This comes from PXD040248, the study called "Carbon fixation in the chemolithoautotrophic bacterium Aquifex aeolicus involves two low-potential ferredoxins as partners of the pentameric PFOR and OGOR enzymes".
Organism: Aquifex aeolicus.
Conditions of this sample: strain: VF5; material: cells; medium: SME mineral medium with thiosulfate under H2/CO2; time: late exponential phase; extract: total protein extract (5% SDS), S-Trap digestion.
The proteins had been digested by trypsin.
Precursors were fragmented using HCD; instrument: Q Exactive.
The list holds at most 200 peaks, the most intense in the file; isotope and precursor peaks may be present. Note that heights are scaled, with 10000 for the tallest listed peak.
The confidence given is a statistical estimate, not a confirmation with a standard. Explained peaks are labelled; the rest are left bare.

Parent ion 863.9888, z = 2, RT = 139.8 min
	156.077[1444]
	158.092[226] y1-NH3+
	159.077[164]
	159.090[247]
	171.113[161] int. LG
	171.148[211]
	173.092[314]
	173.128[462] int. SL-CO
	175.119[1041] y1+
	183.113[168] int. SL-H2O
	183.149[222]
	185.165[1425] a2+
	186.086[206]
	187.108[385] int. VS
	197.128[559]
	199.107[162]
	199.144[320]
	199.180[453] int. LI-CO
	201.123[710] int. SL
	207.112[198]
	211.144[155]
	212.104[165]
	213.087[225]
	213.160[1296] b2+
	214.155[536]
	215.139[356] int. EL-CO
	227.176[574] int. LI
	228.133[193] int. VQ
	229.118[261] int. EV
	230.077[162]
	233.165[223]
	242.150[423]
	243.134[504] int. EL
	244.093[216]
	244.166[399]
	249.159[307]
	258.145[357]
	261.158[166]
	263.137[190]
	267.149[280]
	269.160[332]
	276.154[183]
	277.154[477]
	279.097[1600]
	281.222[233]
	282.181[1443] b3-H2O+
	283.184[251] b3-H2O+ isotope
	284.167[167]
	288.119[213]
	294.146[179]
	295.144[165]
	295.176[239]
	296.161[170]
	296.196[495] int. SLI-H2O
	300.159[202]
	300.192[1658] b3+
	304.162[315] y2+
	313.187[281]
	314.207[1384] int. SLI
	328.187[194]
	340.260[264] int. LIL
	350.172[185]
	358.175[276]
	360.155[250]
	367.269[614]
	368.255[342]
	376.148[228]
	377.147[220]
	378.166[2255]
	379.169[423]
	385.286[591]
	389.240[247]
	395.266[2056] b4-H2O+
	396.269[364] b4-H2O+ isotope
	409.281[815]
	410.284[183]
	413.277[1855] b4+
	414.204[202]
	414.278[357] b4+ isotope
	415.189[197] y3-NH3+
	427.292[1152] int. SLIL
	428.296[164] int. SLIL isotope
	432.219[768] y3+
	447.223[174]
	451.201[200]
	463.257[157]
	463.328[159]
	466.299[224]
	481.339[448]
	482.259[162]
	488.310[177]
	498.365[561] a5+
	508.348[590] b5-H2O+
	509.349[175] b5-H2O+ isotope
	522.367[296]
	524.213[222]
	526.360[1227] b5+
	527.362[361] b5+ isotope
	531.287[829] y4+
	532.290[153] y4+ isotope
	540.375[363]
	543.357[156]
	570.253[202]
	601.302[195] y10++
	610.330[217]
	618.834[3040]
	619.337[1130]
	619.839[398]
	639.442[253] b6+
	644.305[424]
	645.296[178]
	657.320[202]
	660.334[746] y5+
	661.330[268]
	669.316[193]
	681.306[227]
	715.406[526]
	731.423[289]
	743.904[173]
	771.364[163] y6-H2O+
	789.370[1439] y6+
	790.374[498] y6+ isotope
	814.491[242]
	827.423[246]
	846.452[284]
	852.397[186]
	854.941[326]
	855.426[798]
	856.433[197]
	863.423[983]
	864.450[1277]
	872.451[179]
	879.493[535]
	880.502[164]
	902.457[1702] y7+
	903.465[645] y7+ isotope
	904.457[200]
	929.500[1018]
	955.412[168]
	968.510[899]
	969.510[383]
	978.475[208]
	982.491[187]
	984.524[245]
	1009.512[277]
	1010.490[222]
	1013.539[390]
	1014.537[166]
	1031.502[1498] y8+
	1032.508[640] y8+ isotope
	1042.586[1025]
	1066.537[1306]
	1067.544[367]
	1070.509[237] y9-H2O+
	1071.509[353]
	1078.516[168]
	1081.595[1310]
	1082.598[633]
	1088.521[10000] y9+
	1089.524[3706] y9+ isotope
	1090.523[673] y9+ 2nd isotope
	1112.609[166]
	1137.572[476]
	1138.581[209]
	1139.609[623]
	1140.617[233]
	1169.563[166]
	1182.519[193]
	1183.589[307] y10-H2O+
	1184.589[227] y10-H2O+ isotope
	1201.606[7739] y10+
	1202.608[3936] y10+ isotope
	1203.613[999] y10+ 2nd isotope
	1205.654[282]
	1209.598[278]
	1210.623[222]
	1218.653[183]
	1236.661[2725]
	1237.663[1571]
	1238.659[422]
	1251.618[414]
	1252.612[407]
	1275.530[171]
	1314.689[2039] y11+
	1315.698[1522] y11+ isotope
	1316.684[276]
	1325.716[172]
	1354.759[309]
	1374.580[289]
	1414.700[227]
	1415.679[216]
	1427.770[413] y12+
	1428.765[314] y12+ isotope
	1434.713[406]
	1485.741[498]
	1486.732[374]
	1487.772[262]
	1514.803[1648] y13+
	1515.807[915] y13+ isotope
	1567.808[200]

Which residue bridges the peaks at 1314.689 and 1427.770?
A residue mass of 113.084, that of leucine or isoleucine (L/I), matches the observed gap of 113.081.

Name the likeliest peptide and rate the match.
{"LVSLILGELEEVQER": 0.90}

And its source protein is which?
Uncharacterized protein aq_1631 (aq_1631, O67553), residues 55 to 69.

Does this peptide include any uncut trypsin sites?
No, none.